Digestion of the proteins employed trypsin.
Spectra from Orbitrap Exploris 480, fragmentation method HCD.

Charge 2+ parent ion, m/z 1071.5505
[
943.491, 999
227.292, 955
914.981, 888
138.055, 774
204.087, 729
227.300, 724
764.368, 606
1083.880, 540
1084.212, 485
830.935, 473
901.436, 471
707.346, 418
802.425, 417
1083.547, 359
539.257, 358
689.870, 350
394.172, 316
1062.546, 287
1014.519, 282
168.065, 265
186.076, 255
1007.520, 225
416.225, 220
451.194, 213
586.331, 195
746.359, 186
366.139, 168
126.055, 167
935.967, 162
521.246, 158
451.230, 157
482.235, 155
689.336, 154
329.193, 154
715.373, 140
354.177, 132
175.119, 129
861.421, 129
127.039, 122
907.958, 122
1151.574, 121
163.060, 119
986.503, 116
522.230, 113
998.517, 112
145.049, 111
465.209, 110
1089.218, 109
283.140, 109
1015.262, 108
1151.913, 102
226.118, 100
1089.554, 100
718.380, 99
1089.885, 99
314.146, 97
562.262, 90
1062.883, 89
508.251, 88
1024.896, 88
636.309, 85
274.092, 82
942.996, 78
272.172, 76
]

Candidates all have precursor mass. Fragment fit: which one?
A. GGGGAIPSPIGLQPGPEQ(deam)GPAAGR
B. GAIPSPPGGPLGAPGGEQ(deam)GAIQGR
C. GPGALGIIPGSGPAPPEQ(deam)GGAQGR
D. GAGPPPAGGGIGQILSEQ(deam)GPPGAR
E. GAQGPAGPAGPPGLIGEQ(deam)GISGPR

E

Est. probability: 99%
Peak annotations: y1 = 175.12 | int GPA = 226.12 | y2 = 272.17 | int QGP = 283.14 | b4 = 314.15 | y3 = 329.19 | int AQGP = 354.18 | b5-NH3 = 394.17 | y4 = 416.23 | int PAGPAG = 451.23 | b6-NH3 = 465.21 | b6 = 482.24 | b7-H2O = 521.25 | b7-NH3 = 522.23 | b7 = 539.26 | y6 = 586.33 | b8 = 636.31 | b9-H2O = 689.34 | y14 2+ = 689.87 | b9 = 707.35 | y7 = 715.37 | y15 2+ = 718.38 | b10-H2O = 746.36 | b10 = 764.37 | y17 2+ = 802.43 | y18 2+ = 830.94 | b11 = 861.42 | y9 = 901.44 | y20 2+ = 914.98 | y21 2+ = 943.49 | y22-H2O 2+ = 998.52 | y22 2+ = 1007.52 | y10 = 1014.52 | parent-H2O 2+ = 1062.55